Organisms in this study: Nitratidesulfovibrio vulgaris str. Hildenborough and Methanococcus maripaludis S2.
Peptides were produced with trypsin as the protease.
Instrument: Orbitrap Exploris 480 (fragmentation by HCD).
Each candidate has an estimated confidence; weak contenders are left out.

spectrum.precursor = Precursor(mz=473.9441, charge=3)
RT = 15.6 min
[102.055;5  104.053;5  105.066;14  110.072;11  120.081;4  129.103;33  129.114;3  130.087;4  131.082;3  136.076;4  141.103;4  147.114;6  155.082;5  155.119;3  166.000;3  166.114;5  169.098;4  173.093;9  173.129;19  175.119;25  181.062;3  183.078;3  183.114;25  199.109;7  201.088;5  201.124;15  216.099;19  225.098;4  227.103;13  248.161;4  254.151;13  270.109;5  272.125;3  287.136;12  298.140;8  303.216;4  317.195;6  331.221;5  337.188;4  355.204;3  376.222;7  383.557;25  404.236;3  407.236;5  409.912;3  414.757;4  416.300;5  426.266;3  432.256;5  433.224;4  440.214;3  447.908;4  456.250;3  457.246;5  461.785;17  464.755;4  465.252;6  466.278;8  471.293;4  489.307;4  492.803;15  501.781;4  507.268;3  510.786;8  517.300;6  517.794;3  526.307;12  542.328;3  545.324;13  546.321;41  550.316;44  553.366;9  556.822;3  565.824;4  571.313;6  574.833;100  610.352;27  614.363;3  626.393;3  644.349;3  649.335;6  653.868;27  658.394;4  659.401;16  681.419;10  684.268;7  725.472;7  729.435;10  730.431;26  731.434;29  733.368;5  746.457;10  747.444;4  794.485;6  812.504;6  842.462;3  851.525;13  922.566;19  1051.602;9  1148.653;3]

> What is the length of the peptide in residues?
The peptide has 13 residues.

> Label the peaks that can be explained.
147.114: y1 +K, 303.216: y2 +R, 416.300: y3 +L, 681.419: y5 +QH, 851.525: y7 +GL, 426.266: y7^2+, 922.566: y8 +A, 461.785: y8^2+, 1051.602: y9 +E, 526.307: y9^2+, 1148.653: y10 +P, 574.833: y10^2+, 383.557: y10^3+, 610.352: y11^2+ +A, 407.236: y11^3+, 653.868: y12^2+ +S, 201.124: b2 +LS, 129.103: y1-H2O, 130.087: y1-NH3, 517.300: y9-H2O^2+, 517.794: y9-NH3^2+, 565.824: y10-H2O^2+, 183.114: b2-H2O, 254.151: b3-H2O, 173.129: a2, 298.140: int. APE, 102.055: imm. E, 110.072: imm. H, 129.114: imm. R

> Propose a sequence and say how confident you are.
LSAPEAGLQHLRK - 99%